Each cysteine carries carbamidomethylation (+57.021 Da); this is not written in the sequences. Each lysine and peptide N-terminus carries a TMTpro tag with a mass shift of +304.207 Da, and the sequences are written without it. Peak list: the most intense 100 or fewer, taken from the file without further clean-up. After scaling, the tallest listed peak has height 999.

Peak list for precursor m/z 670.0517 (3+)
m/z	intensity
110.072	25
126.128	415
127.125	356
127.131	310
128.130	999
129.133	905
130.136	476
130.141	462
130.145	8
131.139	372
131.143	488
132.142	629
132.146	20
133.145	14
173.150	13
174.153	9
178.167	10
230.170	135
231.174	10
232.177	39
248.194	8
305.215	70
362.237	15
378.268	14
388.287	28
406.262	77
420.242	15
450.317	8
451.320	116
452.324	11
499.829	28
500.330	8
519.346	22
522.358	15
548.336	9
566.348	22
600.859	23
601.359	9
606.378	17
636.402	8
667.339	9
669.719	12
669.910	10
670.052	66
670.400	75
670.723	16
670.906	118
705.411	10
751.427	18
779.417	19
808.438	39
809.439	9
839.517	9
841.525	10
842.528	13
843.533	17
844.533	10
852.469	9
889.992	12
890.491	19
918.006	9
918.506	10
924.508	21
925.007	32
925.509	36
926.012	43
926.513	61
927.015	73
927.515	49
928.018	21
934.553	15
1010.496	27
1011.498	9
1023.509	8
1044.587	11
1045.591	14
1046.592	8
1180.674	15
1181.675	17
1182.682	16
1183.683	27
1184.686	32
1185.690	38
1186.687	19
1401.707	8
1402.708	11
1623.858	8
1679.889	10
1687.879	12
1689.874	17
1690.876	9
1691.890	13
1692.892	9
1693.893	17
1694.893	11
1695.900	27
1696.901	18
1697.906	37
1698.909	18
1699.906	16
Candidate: TLSSDSDKDK [99%]
Explained intensity: 81% | Cleavages seen: 7 of 9 | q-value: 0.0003 | Observed mass: 2007.133 Da
Identified fragments: 451.320 y1, 566.348 y2, 499.829 y3 2+, 600.859 y5 2+, 406.262 b1, 519.346 b2, 606.378 b3, 808.438 b5, 1010.496 b7, 779.417 b9 2+, 548.336 y2-H2O, 1183.683 y5-NH3, 378.268 a1, 670.052 precursor 3+, 305.215 intact tag, 126.128 reporter ion, 127.125 reporter ion, 127.131 reporter ion, 128.130 reporter ion, 129.133 reporter ion, 130.136 reporter ion, 130.141 reporter ion, 130.145 reporter ion, 131.139 reporter ion, 131.143 reporter ion, 132.142 reporter ion, 132.146 reporter ion, 133.145 reporter ion, 452.324 y1 13C, 500.330 y3 2+ 13C, 601.359 y5 2+ 13C, 809.439 b5 13C, 1011.498 b7 13C, 1184.686 y5-NH3 13C, 1185.690 y5-NH3 13C2, 1186.687 y5-NH3 13C3

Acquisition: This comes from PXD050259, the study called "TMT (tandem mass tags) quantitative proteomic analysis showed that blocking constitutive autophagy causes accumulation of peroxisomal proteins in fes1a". Sample origin: Arabidopsis thaliana. Sample details: material: seedlings; medium: MS solid medium. Protein digestion was performed with trypsin. Recorded with HCD fragmentation (instrument: Q Exactive HF).